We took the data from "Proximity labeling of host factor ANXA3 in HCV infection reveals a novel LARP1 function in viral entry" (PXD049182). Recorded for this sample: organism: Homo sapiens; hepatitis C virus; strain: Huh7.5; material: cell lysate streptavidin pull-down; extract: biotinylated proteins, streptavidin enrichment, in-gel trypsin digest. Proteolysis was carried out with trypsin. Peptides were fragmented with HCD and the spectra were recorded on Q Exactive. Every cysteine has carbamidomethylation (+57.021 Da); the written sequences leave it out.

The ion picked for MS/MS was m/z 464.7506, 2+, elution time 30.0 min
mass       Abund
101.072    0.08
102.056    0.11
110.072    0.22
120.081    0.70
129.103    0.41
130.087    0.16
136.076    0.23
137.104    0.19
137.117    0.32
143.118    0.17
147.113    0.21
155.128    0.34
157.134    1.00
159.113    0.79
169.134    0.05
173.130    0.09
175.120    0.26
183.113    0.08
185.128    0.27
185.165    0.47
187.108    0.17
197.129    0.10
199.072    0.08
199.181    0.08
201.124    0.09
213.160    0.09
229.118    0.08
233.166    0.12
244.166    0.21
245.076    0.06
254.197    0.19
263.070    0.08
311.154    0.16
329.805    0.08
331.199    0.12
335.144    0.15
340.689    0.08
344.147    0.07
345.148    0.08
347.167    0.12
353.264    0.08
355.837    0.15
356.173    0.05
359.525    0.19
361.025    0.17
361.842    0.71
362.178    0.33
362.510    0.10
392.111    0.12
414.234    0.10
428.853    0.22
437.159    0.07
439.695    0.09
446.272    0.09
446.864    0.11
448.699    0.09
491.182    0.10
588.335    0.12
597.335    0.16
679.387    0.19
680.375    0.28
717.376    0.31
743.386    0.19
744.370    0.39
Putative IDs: {"ALM(+15.99)DEVVK(+8.01)": 0.75}
Annotation:
mz,ion
102.056,E immonium
137.117,y1-H2O
155.128,y1
157.134,a2
185.128,b2
254.197,y2
353.264,y3
597.335,y5
680.375,y6-CH4SO
744.370,y6